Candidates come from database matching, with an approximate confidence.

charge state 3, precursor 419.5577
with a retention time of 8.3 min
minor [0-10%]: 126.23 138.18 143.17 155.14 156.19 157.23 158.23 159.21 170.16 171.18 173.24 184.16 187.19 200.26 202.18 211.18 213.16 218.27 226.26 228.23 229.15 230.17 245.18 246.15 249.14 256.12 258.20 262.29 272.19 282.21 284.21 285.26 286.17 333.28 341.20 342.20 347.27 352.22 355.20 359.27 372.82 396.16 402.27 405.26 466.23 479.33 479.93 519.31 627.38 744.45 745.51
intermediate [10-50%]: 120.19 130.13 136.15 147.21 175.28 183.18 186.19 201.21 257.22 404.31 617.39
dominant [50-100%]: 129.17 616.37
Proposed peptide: EVAGGVKPDAASR
Estimated confidence: 0.99
Chemical formula: C52H89N17O19
Calculated mass: 1255.6521 Da
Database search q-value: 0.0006
From protein: Apolipophorins (LOC408961, A0A7M7SQ18)
Position in protein: 307-319
Neutral mass: 1255.651 Da
Specificity: one end was not made by the enzyme
Identified fragments: 175.28 is y1; 201.21 is a2; 211.18 is b2-18; 229.15 is b2; 245.18 is y2-17; 257.22 is b6^2; 262.29 is y2; 272.19 is a3; 333.28 is y3; 372.82 is y7^2; 404.31 is y4; 405.26 is y4 13C; 479.33 is y10^2; 519.31 is y5; 616.37 is y6; 617.39 is y6 13C; 744.45 is y7; 745.51 is y7 13C

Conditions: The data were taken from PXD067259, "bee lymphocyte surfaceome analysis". organism=Apis mellifera. The sample: material: hemocytes; extract: cell-surface tryptic shaving peptides. The peptides result from digestion with trypsin. Run on Orbitrap Exploris 240, fragmented with HCD. Fragment masses are of low resolution, good to about 0.5 m/z.